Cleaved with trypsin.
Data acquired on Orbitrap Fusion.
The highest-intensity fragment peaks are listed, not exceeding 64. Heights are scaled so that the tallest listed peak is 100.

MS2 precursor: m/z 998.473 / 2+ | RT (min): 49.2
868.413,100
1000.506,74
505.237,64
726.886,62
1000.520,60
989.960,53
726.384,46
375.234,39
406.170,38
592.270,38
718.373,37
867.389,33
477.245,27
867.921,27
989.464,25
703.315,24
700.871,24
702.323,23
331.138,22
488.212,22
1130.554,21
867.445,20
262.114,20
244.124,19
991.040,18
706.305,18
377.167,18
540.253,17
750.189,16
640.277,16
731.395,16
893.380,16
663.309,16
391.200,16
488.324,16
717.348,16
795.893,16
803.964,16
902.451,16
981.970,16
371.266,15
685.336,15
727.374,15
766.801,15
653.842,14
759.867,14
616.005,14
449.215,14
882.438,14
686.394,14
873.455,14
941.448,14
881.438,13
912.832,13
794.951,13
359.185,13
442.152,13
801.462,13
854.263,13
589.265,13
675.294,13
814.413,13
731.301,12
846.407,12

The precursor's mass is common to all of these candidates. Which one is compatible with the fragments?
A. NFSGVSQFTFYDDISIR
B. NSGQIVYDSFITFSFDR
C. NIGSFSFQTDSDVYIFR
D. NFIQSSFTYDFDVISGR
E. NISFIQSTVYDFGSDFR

A, sequence NFSGVSQFTFYDDISIR. Matched b and y ions by option: 12 for A, 1 for B, 1 for C, 3 for D and 1 for E.

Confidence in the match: confident, 99%
Ion assignments: 505.24 -> b5 | 989.96 -> prec-NH3++ | 375.23 -> y3 | 406.17 -> b4 | 592.27 -> b6 | 718.37 -> y6 | 867.39 -> b8 | 477.25 -> a5 | 867.92 -> y15++ | 989.46 -> prec-H2O++ | 703.32 -> b7-NH3 | 702.32 -> b7-H2O | 331.14 -> b3-H2O | 488.21 -> b5-NH3 | 262.11 -> b2 | 488.32 -> y4 | 795.89 -> y13++ | 882.44 -> y7 M+1 | 941.45 -> y16++ | 881.44 -> y7